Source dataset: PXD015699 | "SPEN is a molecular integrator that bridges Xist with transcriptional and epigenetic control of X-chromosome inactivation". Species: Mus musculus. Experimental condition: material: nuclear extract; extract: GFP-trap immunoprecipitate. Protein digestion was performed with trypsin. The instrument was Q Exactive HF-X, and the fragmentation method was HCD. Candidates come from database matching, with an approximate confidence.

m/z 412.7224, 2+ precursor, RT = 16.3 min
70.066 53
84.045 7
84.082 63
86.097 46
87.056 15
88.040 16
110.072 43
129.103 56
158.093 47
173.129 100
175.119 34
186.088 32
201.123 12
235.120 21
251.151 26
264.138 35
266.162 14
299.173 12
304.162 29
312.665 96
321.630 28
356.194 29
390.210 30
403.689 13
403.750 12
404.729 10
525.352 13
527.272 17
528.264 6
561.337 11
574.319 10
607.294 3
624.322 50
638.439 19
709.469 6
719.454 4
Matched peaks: 175.119: y(1); 390.210: y(3); 527.272: y(4); 264.138: y(4) 2+; 624.322: y(5); 312.665: y(5) 2+; 201.123: b(2); 158.093: y(1)-NH3; 607.294: y(5)-NH3; 173.129: a(2); 235.120: int PH; 70.066: imm(P); 84.045: imm(Q-NH3); 86.097: imm(L/I); 110.072: imm(H)
Best match: SLPHSQR (confidence 0.95)
Modified residues: none | Precursor mass error: +0.2 ppm | Intensity explained: 58% | Bonds covered: 4 of 6 | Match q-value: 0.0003 | Source protein: Calcium homeostasis endoplasmic reticulum protein (Cherp, G5E8I8) | Neutral mass: 823.430 Da | Residues whose order the peaks leave open: S1-L2, S5-Q6